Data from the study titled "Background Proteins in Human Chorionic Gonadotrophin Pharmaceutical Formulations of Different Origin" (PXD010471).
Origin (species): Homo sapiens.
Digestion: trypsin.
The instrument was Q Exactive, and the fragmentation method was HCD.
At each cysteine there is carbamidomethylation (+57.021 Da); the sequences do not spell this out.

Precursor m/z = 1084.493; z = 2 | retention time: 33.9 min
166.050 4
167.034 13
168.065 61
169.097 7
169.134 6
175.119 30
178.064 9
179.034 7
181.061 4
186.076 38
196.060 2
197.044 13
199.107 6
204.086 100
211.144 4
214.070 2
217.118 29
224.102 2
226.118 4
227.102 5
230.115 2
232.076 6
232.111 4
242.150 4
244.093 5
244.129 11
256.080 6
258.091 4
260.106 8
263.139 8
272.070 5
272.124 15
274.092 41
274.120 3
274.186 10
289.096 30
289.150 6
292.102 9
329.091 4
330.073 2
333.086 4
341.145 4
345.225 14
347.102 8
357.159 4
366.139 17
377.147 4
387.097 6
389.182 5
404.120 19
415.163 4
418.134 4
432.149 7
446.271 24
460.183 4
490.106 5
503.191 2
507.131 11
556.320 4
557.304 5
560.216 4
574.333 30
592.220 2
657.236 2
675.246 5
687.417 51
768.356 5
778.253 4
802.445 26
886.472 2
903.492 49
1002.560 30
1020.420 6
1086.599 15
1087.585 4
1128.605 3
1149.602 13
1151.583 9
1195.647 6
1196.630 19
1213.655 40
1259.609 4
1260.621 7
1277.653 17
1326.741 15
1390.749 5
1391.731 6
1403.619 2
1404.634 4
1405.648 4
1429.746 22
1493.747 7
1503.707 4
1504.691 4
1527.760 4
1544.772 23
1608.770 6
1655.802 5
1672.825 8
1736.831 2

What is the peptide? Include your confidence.
DVCQDCIQM(+15.99)VTDIQTAVR
Certainty: 99%

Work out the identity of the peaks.
175.12: y1
274.19: y2
345.23: y3
446.27: y4
503.19: b4
556.32: y5-H2O
557.30: y5-NH3
574.33: y5
687.42: y6
778.25: b6
802.45: y7
886.47: y8-NH3
903.49: y8
1002.56: y9
1149.60: y10
1213.66: y11-CH4SO
1260.62: y11-NH3
1277.65: y11
1326.74: y12-CH4SO
1390.75: y12

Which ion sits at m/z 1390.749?
That peak, m/z 1390.749, is y12: the last 12 residues (IQMVTDIQTAVR), charge 1+.